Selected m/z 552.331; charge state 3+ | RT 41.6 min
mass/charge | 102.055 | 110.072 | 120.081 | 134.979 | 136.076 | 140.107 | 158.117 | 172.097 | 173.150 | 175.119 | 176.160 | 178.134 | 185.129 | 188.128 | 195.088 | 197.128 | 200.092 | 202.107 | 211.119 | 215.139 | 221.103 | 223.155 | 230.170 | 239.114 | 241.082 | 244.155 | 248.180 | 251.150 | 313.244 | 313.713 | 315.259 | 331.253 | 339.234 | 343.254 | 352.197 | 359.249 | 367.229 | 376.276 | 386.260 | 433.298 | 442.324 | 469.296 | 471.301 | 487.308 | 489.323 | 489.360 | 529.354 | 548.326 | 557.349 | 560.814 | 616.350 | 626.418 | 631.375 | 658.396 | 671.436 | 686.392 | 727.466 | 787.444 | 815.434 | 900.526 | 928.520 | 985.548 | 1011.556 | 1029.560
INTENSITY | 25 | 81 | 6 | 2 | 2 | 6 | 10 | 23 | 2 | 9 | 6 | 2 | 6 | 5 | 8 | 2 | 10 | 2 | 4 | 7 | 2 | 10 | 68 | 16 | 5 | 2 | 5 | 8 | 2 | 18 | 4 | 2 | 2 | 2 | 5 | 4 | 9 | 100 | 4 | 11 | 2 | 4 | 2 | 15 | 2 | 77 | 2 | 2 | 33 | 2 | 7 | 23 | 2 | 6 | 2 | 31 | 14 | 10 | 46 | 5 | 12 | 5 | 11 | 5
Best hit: (+229.16)-VK(+100.02)EEITHIK(+229.16) (fairly high, 90%)
Modified residues: a TMT 6/10/11-plex tag on the N-terminus, succinylation on K2 and a TMT 6/10/11-plex tag on K9
Formula: C69[13C]8H129N15[15N]2O22
Matched intensity: 77%
Bonds covered: 7 of 8
Protein match: Xin actin-binding repeat-containing protein 2 (Xirp2, Q4U4S6)
Protein positions: 2748-2756
Protein's organism: Mus musculus
Ion assignments: 102.055 = immonium E; 110.072 = immonium H; 197.128 = int IT-H2O; 211.119 = int TH-CO; 215.139 = int IT; 221.103 = int TH-H2O; 223.155 = int HI-CO; 230.170 = cleaved tag; 239.114 = int TH; 251.150 = int HI; 313.713 = y3^2; 352.197 = int ITH; 359.249 = y1-NH3; 376.276 = y1; 489.360 = y2; 529.354 = a2; 557.349 = b2; 626.418 = y3; 658.396 = a3; 686.392 = b3; 727.466 = y4; 787.444 = a4; 815.434 = b4; 900.526 = a5; 928.520 = b5; 1011.556 = b6-H2O; 1029.560 = b6

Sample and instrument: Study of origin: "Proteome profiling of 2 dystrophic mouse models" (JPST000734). Origin (species): Mus musculus. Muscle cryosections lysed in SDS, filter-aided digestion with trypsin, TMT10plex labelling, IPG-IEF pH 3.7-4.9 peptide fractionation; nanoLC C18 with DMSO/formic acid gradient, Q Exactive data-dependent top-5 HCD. Conditions of this sample: strain: C57BL/6 background; material: tibialis anterior muscle; health: mixed: healthy and Duchenne muscular dystrophy models; multiplexed genotypes: wild type, mdx, mdx52 (3 mice each); fraction: IEF fraction 68. The peptides come from proteins digested with trypsin. The fragmentation method was HCD, and the measurements were made on Q Exactive.